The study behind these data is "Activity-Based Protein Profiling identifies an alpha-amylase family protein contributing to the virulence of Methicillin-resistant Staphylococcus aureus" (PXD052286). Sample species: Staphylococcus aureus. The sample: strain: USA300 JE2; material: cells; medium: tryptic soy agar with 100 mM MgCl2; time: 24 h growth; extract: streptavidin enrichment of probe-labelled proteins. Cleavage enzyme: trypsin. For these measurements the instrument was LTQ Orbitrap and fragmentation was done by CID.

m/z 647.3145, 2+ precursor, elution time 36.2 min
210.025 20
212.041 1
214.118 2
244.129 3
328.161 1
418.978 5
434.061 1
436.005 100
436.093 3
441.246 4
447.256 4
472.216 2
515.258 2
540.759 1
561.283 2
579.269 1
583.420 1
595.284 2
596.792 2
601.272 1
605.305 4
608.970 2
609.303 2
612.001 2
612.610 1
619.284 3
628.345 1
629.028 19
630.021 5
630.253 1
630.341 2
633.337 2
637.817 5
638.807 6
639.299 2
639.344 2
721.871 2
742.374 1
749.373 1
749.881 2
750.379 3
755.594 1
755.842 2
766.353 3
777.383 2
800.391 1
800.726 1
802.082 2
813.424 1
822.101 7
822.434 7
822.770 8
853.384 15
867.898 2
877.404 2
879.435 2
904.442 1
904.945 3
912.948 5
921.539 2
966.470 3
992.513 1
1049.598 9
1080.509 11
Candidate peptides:
1) NVNISFFNTTH (confidence 0.99)
Modifications: none
Chemical formula: C58H84N16O18
Calculated monoisotopic mass: 1292.6149 Da
Precursor error: -0.4 ppm
Explained intensity: 16%
Cleavages seen: 6 of 10
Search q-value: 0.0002
Protein match: Ribonuclease J 2 (rnj2, Q99UJ7)
Specificity: one end was not made by the enzyme
Residues whose order the peaks leave open: N1-V2, N8-H11
Assignments:
210.025 20 unknown
212.041 1 unknown
214.118 2 b2
244.129 3 unknown
328.161 1 b3
418.978 5 unknown
434.061 1 unknown
436.005 100 unknown
436.093 3 unknown
441.246 4 b4
447.256 4 unknown
472.216 2 y4
515.258 2 unknown
540.759 1 y9 2+
561.283 2 unknown
579.269 1 unknown
583.420 1 unknown
595.284 2 unknown
596.792 2 unknown
601.272 1 y5-H2O
605.305 4 unknown
608.970 2 unknown
609.303 2 unknown
612.001 2 unknown
612.610 1 unknown
619.284 3 y5
628.345 1 unknown
629.028 19 unknown
630.021 5 unknown
630.253 1 unknown
630.341 2 unknown
633.337 2 unknown
637.817 5 unknown
638.807 6 precursor-NH3 2+
639.299 2 unknown
639.344 2 unknown
721.871 2 unknown
742.374 1 unknown
749.373 1 unknown
749.881 2 unknown
750.379 3 unknown
755.594 1 unknown
755.842 2 unknown
766.353 3 y6
777.383 2 unknown
800.391 1 unknown
800.726 1 unknown
802.082 2 unknown
813.424 1 unknown
822.101 7 unknown
822.434 7 unknown
822.770 8 unknown
853.384 15 y7
867.898 2 unknown
877.404 2 unknown
879.435 2 unknown
904.442 1 unknown
904.945 3 unknown
912.948 5 unknown
921.539 2 unknown
966.470 3 y8
992.513 1 unknown
1049.598 9 unknown
1080.509 11 y9